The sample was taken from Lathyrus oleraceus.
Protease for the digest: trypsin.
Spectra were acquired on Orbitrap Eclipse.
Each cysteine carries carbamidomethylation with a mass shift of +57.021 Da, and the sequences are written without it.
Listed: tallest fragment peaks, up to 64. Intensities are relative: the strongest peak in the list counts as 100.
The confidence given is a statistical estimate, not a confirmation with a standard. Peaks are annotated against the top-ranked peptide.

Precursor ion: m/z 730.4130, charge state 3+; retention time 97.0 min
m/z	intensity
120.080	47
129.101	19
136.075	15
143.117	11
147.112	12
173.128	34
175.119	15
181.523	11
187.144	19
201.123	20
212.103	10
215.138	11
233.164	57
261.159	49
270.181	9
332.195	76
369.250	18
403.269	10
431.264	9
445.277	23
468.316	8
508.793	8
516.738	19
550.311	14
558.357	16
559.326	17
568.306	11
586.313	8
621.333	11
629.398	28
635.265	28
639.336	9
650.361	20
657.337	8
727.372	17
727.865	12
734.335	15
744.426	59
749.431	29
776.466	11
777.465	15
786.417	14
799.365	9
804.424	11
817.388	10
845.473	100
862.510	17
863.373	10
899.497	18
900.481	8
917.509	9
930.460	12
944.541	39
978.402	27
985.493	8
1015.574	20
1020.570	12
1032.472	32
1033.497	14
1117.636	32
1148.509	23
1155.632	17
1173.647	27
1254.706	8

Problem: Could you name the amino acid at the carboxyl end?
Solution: Lysine, written K.

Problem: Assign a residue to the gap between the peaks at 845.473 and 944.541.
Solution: Gap of 99.068 observed, consistent with residue mass 99.068 for valine (V).

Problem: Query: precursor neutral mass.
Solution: 2188.217 Da, obtained as 3 × (m/z − 1.00728).

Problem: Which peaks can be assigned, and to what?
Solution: 147.112 -> y1, 445.277 -> y4, 558.357 -> y5, 629.398 -> y6, 744.426 -> y7, 845.473 -> y8, 944.541 -> y9, 1015.574 -> y10, 1173.647 -> y12, 261.159 -> b2, 332.195 -> b3, 431.264 -> b4, 804.424 -> b9, 917.509 -> b10, 129.101 -> y1-H2O, 201.123 -> y2-NH3, 1155.632 -> y12-H2O, 1254.706 -> y13-H2O, 786.417 -> b9-H2O, 899.497 -> b10-H2O, 233.164 -> a2, 403.269 -> a4, 270.181 -> internal LVG, 120.080 -> immonium F

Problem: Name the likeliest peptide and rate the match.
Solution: LFAVGTGASLVGTAVTN[Deamidated]ALINAK 99%

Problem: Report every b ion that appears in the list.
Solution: b2, b3, b4, b9 and b10.